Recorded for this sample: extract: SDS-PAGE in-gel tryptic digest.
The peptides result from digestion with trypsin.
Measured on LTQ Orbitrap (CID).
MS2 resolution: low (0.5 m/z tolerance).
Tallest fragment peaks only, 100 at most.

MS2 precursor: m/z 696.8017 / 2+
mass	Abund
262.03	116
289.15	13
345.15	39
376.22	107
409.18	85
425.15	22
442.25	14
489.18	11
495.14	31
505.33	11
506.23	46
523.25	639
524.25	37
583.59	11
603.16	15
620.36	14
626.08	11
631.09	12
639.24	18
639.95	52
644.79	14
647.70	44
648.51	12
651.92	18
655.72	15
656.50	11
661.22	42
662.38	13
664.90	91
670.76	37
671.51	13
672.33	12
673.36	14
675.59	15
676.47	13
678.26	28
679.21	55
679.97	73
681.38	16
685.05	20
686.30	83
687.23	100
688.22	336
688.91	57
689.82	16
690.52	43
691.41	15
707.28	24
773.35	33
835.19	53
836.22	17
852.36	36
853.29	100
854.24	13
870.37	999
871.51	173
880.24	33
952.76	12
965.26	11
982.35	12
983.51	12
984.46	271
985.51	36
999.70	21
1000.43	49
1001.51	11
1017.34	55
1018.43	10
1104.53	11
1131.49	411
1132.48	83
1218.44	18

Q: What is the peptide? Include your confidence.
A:
  NM(ox)FNPSYFSNR	confident, 99%

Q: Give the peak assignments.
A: 262.03 = b2 | 376.22 = y3 | 409.18 = b3 | 495.14 = a4 | 523.25 = y4 | 524.25 = y4 13C | 639.95 = y10^2 | 679.21 = a6 | 686.30 = y5 | 688.22 = precursor-H2O^2 | 707.28 = b6 | 773.35 = y6 | 853.29 = b7-NH3 | 854.24 = b7-NH3 13C | 870.37 = y7 | 871.51 = y7 13C | 984.46 = y8 | 985.51 = y8 13C | 1000.43 = b8-NH3 | 1001.51 = b8-NH3 13C | 1017.34 = b8 | 1018.43 = b8 13C | 1131.49 = y9 | 1132.48 = y9 13C

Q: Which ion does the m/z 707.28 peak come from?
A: The ion b6 accounts for m/z 707.28: the first 6 residues (NMFNPS), charge 1+.

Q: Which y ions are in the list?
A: y3, y4, y5, y6, y7, y8, y9 and y10.